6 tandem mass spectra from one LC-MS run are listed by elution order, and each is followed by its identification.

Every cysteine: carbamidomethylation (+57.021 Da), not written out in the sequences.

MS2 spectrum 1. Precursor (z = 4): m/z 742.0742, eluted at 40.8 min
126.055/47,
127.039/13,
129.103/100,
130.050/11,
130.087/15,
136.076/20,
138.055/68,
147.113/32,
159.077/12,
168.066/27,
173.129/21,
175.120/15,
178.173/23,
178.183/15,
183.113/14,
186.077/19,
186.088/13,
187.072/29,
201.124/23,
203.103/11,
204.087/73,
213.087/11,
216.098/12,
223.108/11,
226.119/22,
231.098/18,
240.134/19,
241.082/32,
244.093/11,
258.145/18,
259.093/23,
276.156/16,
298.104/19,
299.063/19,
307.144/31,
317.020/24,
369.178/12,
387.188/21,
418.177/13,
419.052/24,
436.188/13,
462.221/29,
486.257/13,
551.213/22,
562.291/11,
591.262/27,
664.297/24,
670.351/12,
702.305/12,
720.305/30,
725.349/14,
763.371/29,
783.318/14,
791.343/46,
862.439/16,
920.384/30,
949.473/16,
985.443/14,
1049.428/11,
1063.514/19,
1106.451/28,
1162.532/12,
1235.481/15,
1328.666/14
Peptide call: VTEGVTEEEDKEAQGQEGEEAEEGEEK
Estimated confidence: very strong
Also possible: -
Mods: none | Observed mass: 2964.268 Da
What each peak is: 147.113 -> y1, 276.156 -> y2, 203.103 -> y3++, 462.221 -> y4, 591.262 -> y5, 720.305 -> y6, 791.343 -> y7, 920.384 -> y8, 1049.428 -> y9, 1106.451 -> y10, 1235.481 -> y11, 201.124 -> b2, 387.188 -> b4, 486.257 -> b5, 129.103 -> y1-H2O, 130.087 -> y1-NH3, 258.145 -> y2-H2O, 183.113 -> b2-H2O, 369.178 -> b4-H2O, 173.129 -> a2

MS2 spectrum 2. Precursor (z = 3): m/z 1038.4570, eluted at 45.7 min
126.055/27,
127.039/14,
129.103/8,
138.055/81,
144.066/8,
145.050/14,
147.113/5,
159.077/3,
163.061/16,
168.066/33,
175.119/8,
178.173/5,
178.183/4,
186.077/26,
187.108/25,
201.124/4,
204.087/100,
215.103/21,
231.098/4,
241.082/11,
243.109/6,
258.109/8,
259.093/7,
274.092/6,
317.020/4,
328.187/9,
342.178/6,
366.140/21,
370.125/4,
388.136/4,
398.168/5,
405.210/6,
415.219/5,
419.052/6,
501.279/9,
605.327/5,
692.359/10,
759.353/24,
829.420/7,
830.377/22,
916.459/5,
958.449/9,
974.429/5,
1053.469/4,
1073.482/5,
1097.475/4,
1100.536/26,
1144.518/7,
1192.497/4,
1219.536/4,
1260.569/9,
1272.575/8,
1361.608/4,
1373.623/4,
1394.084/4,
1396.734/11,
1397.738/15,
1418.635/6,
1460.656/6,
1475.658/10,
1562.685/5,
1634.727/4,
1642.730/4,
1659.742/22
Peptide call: DVLSCTGTSSSASSNPSGGTCPSSHSSLTER
Estimated confidence: very strong
Also possible: -
Mods: only the fixed ones | Observed mass: 3112.349 Da
What each peak is: 175.119 -> y1, 405.210 -> y3, 605.327 -> y5, 692.359 -> y6, 829.420 -> y7, 1100.536 -> y10, 1260.569 -> y11, 1361.608 -> y12, 1418.635 -> y13, 1475.658 -> y14, 1562.685 -> y15, 1659.742 -> y16, 830.377 -> y16++, 974.429 -> y19++, 1053.469 -> y21++, 1219.536 -> y25++, 215.103 -> b2, 328.187 -> b3, 415.219 -> b4, 1642.730 -> y16-NH3, 187.108 -> a2

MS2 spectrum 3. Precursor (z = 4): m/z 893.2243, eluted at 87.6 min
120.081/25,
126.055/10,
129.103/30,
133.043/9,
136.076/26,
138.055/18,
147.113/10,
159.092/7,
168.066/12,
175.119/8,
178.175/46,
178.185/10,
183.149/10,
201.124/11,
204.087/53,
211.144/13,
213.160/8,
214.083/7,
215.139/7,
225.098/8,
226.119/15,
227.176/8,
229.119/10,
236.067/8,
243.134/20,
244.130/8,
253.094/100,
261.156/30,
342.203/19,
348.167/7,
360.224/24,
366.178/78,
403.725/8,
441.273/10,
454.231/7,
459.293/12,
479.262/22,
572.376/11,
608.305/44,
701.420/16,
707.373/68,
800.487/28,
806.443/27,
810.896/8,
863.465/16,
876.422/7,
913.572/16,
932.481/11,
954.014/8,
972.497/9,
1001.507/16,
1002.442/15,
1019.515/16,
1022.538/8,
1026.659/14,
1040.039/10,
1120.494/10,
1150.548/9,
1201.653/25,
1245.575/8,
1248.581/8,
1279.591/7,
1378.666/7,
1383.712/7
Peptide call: DHIIEVVGSSMPLIGDHQDEDKQLIVELVVNK
Estimated confidence: very strong
Also possible: -
Mods: none | Observed mass: 3568.868 Da
What each peak is: 147.113 -> y1, 261.156 -> y2, 360.224 -> y3, 459.293 -> y4, 572.376 -> y5, 701.420 -> y6, 800.487 -> y7, 913.572 -> y8, 1026.659 -> y9, 954.014 -> y16++, 1040.039 -> y18++, 1201.653 -> y21++, 253.094 -> b2, 366.178 -> b3, 479.262 -> b4, 608.305 -> b5, 707.373 -> b6, 806.443 -> b7, 403.725 -> b7++, 863.465 -> b8, 129.103 -> y1-H2O, 244.130 -> y2-NH3, 348.167 -> b3-H2O, 932.481 -> b9-H2O, 1019.515 -> b10-H2O, 1150.548 -> b11-H2O, 225.098 -> a2, 183.149 -> internal-PL-CO, 201.124 -> internal-EV-CO, 211.144 -> internal-PL, 213.160 -> internal-IV, 215.139 -> internal-IE-CO, 227.176 -> internal-II, 229.119 -> internal-EV, 243.134 -> internal-IE, 342.203 -> internal-IEV, 441.273 -> internal-IEVV

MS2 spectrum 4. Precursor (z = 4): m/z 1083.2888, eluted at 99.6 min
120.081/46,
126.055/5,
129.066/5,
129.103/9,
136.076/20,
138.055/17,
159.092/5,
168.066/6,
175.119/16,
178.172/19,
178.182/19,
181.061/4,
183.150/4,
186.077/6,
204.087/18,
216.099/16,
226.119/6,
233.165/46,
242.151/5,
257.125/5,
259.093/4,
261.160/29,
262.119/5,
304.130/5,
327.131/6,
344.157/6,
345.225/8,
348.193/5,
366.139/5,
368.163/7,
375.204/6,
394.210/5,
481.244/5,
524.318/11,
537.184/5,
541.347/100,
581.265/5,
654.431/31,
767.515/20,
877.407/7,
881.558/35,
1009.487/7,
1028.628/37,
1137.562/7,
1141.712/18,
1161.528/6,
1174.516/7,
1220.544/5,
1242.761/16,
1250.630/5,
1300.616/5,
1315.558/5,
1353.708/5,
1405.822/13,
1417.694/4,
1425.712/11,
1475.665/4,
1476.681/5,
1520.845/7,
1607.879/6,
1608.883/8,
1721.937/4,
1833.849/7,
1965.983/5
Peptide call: LFSQQGYFLQMHPDGTIDGTKDENSDYTLFNLIPVGLR
Estimated confidence: strong
Also possible: -
Mods: none | Observed mass: 4329.126 Da
What each peak is: 175.119 -> y1, 345.225 -> y3, 541.347 -> y5, 654.431 -> y6, 767.515 -> y7, 881.558 -> y8, 1028.628 -> y9, 1141.712 -> y10, 1242.761 -> y11, 1405.822 -> y12, 1520.845 -> y13, 1607.879 -> y14, 1721.937 -> y15, 1965.983 -> y17, 1425.712 -> y26++, 261.160 -> b2, 348.193 -> b3, 524.318 -> y5-NH3, 233.165 -> a2, 216.099 -> internal-SQ, 242.151 -> internal-LQ, 257.125 -> internal-QQ, 262.119 -> internal-FN, 344.157 -> internal-SQQ, 368.163 -> internal-GYF, 375.204 -> internal-LFN, 481.244 -> internal-GYFL, 120.081 -> Imm-F, 136.076 -> Imm-Y, 1608.883 -> y14 13C

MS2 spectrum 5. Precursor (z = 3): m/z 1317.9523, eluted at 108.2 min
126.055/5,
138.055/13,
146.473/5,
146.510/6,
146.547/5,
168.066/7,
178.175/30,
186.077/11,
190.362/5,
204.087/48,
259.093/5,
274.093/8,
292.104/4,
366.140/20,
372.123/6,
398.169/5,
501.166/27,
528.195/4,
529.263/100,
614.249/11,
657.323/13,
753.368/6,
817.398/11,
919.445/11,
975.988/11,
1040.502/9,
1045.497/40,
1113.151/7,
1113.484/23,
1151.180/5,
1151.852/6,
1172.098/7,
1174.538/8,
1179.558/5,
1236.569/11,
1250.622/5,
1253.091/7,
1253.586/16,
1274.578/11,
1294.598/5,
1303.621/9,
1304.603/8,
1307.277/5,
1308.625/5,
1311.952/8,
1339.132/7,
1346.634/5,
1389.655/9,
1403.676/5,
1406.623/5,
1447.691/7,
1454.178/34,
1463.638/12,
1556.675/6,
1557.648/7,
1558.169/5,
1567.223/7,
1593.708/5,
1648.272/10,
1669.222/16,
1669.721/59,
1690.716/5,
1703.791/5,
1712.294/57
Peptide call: KDPEERPTFEYLQGFLEDYFTATEPQYQPGENL
Estimated confidence: strong
Also possible: -
Mods: none | Observed mass: 3950.835 Da
What each peak is: 529.263 -> y5, 657.323 -> y6, 1045.497 -> y9, 1174.538 -> y10, 1346.634 -> y12, 1447.691 -> y13, 753.368 -> b12++, 817.398 -> b13++, 919.445 -> b15++, 975.988 -> b16++, 1040.502 -> b17++, 1179.558 -> b19++, 1253.091 -> b20++, 1303.621 -> b21++, 1339.132 -> b22++, 1389.655 -> b23++, 1454.178 -> b24++, 1648.272 -> b27++, 1712.294 -> b28++, 1294.598 -> b21-H2O++, 1703.791 -> b28-NH3++, 1311.952 -> prec-H2O+++, 259.093 -> internal-EE, 398.169 -> internal-PGEN, 1253.586 -> b20++ 13C

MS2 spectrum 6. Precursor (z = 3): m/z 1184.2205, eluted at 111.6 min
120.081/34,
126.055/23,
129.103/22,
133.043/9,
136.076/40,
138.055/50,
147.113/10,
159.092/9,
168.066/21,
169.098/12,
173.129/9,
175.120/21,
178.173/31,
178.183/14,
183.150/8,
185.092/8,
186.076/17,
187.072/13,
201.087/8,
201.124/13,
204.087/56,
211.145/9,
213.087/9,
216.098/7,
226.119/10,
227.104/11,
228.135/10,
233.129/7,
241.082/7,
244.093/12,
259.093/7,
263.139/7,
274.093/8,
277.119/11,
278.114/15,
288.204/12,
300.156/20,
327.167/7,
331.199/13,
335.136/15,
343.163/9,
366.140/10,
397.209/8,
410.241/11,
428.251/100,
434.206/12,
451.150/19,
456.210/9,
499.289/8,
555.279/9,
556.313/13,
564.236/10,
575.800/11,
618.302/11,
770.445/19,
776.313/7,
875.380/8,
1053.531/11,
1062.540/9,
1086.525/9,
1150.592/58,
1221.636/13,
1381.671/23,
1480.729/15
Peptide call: NYGVVGPDDLYDVYCYAEDLNGELFLGAPPSK
Estimated confidence: strong
Also possible: -
Mods: only the fixed ones | Observed mass: 3549.640 Da
What each peak is: 147.113 -> y1, 331.199 -> y3, 428.251 -> y4, 499.289 -> y5, 556.313 -> y6, 278.114 -> b2, 335.136 -> b3, 434.206 -> b4, 129.103 -> y1-H2O, 410.241 -> y4-H2O, 226.119 -> internal-GAP, 300.156 -> internal-GEL, 343.163 -> internal-DLN, 120.081 -> Imm-F, 133.043 -> Imm-C(cam), 136.076 -> Imm-Y

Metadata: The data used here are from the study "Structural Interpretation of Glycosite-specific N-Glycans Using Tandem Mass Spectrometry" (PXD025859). The peptides result from digestion with trypsin. Fragment spectra were generated by HCD and measured on Orbitrap Fusion Lumos.